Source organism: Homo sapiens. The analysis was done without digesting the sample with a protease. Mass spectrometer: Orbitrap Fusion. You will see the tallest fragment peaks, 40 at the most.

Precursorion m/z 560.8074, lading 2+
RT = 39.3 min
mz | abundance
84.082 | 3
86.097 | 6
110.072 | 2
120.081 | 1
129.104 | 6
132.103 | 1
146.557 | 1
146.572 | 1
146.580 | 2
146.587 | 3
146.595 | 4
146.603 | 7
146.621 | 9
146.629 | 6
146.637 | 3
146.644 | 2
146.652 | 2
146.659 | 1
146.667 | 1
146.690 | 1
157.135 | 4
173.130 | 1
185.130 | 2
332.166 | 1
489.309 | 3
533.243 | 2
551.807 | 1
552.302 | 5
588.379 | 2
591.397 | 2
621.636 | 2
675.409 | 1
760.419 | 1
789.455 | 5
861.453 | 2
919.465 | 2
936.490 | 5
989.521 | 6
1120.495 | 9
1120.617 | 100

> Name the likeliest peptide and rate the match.
ALM[Oxidation]NSVKTQL
Est. probability: 99%

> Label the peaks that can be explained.
1120.617 parent, 989.521 b9, 86.097 immonium L/I, 936.490 y8, 552.302 parent-NH3++, 789.455 y7, 157.135 a2, 489.309 y4, 84.082 immonium K-NH3, 588.379 y5, 185.130 b2, 919.465 y8-NH3, 533.243 b5, 861.453 b8, 551.807 parent-H2O++, 132.103 y1, 760.419 b7, 675.409 y6, 332.166 b3